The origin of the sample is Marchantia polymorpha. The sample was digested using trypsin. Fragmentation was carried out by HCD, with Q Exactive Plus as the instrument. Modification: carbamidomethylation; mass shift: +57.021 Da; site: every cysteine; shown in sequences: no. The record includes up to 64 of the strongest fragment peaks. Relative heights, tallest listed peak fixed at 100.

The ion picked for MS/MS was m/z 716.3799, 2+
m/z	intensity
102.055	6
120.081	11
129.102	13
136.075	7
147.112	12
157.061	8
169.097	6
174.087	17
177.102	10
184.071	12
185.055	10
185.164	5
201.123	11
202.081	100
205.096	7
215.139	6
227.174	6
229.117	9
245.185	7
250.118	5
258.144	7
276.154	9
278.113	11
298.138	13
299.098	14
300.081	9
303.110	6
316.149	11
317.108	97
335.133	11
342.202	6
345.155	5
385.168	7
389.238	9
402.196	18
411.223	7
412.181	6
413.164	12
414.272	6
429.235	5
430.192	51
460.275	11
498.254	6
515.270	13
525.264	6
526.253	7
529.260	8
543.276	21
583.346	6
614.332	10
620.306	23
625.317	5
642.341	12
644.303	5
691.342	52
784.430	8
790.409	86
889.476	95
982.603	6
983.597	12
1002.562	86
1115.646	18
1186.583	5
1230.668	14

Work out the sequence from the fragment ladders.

Charge 2+ and m/z 716.3799 put the neutral mass of the precursor at 1430.745 Da.

Take water plus a proton (19.018) as the start and read the y series from the C-terminus:
y1 147.112: +128.094 = K
y2 276.154: +129.042 = E
y3 389.238: +113.084 = L/I
y4 460.275: +71.037 = A
y5 620.306: +160.031 = C(+57.02)
y6 691.342: +71.036 = A
y7 790.409: +99.067 = V
y8 889.476: +99.067 = V
y9 1002.562: +113.086 = L/I
y10 1115.646: +113.084 = L/I
y11 1230.668: +115.022 = D
MH+ - last y ion: 201.08 = a gap that may be N + S (this step gives no order)

Here is the b series, read from the N-terminus and starting from a proton (1.007):
b2 202.081: +201.074 = a gap that may be N + S (this step gives no order)
b3 317.108: +115.027 = D
b4 430.192: +113.084 = L/I
b5 543.276: +113.084 = L/I
b6 642.341: +99.065 = V

Reading, N- to C-terminus: [gap 201.074]DLLVVACALEK (unresolved stretches are given as masses). Each L may be isoleucine.

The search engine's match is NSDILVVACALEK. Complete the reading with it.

The gap of 201.074 is NS, calculated 201.075.
The peptide's calculated mass is 1430.744 Da.

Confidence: 0.99
Fragment assignments: 102.055 = imm(E), 129.102 = y1-H2O, 147.112 = y1, 174.087 = a2, 184.071 = b2-H2O, 185.055 = b2-NH3, 201.123 = int. DI-CO, 202.081 = b2, 227.174 = int. IL, 229.117 = int. DI, 258.144 = y2-H2O, 276.154 = y2, 298.138 = int. SDI-H2O, 299.098 = b3-H2O, 300.081 = b3-NH3, 303.110 = int. ACA, 316.149 = int. SDI, 317.108 = b3, 342.202 = int. DIL, 345.155 = int. CAL, 389.238 = y3, 402.196 = a4, 412.181 = b4-H2O, 413.164 = b4-NH3, 429.235 = int. SDIL, 430.192 = b4, 460.275 = y4, 525.264 = b5-H2O, 526.253 = b5-NH3, 543.276 = b5, 620.306 = y5, 625.317 = b6-NH3, 642.341 = b6, 691.342 = y6, 790.409 = y7, 889.476 = y8, 1002.562 = y9, 1115.646 = y10, 1230.668 = y11